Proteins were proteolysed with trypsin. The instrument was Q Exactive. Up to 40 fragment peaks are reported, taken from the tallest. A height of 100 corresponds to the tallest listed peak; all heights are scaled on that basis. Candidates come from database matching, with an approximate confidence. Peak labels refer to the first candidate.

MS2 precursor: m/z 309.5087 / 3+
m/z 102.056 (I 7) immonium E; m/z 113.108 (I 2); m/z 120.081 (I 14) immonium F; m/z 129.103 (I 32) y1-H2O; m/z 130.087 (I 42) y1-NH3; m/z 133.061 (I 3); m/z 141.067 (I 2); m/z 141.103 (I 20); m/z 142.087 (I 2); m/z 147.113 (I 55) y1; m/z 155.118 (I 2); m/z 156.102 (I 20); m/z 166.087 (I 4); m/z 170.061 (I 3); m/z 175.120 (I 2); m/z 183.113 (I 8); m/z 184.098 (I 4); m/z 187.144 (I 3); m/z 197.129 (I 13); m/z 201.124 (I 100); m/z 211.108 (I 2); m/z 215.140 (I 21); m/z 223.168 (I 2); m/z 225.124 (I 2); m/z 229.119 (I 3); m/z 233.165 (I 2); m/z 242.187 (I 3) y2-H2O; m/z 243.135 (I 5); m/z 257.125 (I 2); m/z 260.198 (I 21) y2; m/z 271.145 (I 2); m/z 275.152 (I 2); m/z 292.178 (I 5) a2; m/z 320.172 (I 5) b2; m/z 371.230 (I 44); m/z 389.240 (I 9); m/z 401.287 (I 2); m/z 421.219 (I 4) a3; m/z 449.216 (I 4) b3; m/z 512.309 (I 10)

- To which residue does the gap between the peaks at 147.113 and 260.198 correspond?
  Delta = 113.085; match: leucine or isoleucine (L/I) (residue mass 113.084).

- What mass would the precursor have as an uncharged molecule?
  The m/z less the proton mass (1.00728), all multiplied by 3, is 925.504 Da.

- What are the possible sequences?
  {"RYEAFIK": 0.95}

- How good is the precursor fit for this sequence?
  +2.3 ppm, based on a calculated m/z of 309.5080.

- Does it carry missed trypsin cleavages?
  Cleavage was missed after R1, for a total of 1.